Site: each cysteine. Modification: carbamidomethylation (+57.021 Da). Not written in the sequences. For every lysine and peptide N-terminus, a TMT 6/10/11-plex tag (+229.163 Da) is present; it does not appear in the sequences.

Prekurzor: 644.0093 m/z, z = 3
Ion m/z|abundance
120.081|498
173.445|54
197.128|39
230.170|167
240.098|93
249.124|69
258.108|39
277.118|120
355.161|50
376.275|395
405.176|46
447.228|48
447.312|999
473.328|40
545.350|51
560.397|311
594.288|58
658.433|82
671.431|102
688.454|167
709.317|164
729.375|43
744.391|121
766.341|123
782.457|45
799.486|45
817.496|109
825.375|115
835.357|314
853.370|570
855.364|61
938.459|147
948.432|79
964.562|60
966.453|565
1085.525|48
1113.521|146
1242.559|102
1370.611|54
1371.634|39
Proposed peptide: GCFDGSLFEQIAK (firm)
PTMs: only the fixed ones; Elemental formula: C81[13C]8H138N18[15N]2O25S; Calculated mass: 1929.0072 Da; Precursor mass error: -0.6 ppm; Backbone bonds with an ion: 10 of 12; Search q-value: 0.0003; Protein's organism: Arabidopsis thaliana; Measured neutral mass: 1929.006 Da
Assigned peaks: y2 447.31, b6 853.37, b7 966.45, imm F 120.08, y1 376.28, b6-H2O 835.36, y3 560.40, whole tag 230.17, y4 688.45, b4 709.32, a7 938.46, b8 1113.52, b5 766.34, internal FE 277.12, a6 825.38, y5 817.50, b9 1242.56, y4-NH3 671.43, internal EQ-H2O 240.10, internal FE-CO 249.12, y6 964.56, b3 594.29, b10 1370.61, a8 1085.53, internal FEQ 405.18, y5-H2O 799.49, internal EQ 258.11

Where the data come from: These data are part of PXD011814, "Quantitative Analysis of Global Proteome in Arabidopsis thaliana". The specimen is from Arabidopsis thaliana. Proteins were digested with trypsin. Data were collected with HCD fragmentation on Q Exactive.